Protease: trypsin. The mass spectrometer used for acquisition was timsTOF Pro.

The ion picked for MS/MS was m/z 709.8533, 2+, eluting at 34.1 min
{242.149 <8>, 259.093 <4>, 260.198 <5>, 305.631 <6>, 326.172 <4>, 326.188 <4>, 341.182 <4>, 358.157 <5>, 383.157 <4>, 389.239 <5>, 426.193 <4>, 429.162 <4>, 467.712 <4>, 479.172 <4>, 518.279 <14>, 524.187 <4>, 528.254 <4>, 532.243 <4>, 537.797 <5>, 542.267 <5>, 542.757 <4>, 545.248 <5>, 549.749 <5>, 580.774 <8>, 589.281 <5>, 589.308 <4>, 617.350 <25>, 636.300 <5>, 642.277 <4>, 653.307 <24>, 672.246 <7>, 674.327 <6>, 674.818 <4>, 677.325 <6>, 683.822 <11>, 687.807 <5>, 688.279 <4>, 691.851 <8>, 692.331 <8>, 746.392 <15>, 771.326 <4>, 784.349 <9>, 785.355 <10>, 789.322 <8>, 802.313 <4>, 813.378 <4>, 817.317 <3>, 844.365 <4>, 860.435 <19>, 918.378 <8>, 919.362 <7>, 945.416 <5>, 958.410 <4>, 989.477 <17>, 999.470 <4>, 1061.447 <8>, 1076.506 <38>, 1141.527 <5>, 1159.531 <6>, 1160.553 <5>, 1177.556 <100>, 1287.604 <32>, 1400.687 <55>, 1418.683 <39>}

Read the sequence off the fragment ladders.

The neutral mass calculated from the precursor m/z 709.8533 and charge 2+ is 1417.692 Da.

We read the y series from the C-terminus, starting from water plus a proton (19.018):
y2 260.198: +241.180 = possibly K + L/I (order not shown)
y3 389.239: +129.041 = E
y4 518.279: +129.040 = E
y5 617.350: +99.071 = V
y6 746.392: +129.042 = E
y7 860.435: +114.043 = N
y8 989.477: +129.042 = E
y9 1076.506: +87.029 = S
y10 1177.556: +101.050 = T
MH+ - last y ion: 241.14 = possibly L/I + Q (order not shown)

Reading, N- to C-terminus: <241.14>TSENEVEE<241.180> (unresolved stretches are given as masses).

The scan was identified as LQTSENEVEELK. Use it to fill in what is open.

241.14: LQ, 241.143 by calculation
241.180: LK, 241.179 by calculation
Whole peptide: calculated 1417.694 Da, measured 1417.692.

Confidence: 0.99
Fragment ions:
b2 242.149
int. EE 259.093
y2 260.198
b3-NH3 326.172
y3 389.239
y4 518.279
y10^2 589.281
y5 617.350
y11^2 653.307
y6 746.392
b7-H2O 784.349
y7 860.435
y8 989.477
y9 1076.506
y10 1177.556
y11-H2O 1287.604